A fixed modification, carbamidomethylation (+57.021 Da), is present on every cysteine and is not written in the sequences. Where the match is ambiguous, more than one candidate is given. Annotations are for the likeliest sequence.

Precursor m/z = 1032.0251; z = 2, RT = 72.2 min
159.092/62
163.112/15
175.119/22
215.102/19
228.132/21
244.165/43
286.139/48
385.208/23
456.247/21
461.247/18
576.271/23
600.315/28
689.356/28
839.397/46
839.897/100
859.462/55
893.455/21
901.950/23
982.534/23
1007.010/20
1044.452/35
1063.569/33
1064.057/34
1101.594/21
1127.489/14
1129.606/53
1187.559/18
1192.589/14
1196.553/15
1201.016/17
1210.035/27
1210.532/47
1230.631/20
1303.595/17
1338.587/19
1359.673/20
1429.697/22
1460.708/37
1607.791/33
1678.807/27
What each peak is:
ion	m/z
y1	175.119
y4	461.247
y5	576.271
y6	689.356
y8	859.462
y10	1101.594
y11	1230.631
y12	1359.673
y13	1460.708
y14	1607.791
y15	1678.807
b2	215.102
b3	286.139
b4	385.208
b5	456.247
Likeliest peptide: DVAVAFTEEELGLLDSAQR (high, 90%)
Formula: C89H143N23O33 | Monoisotopic mass: 2062.0219 Da | Error: +6.7 ppm | Matched intensity: 35% | Order not fixed by the main ion series: D1-V2, E10-L11, G12-L13, S16-Q18

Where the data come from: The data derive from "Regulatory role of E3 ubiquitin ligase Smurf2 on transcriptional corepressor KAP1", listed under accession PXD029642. The material is from Homo sapiens. The sample: strain: HEK293T; material: cells; genotype: FLAG-KAP1 overexpression. Enzyme used for proteolysis: trypsin. Fragmentation: HCD; instrument: Q Exactive.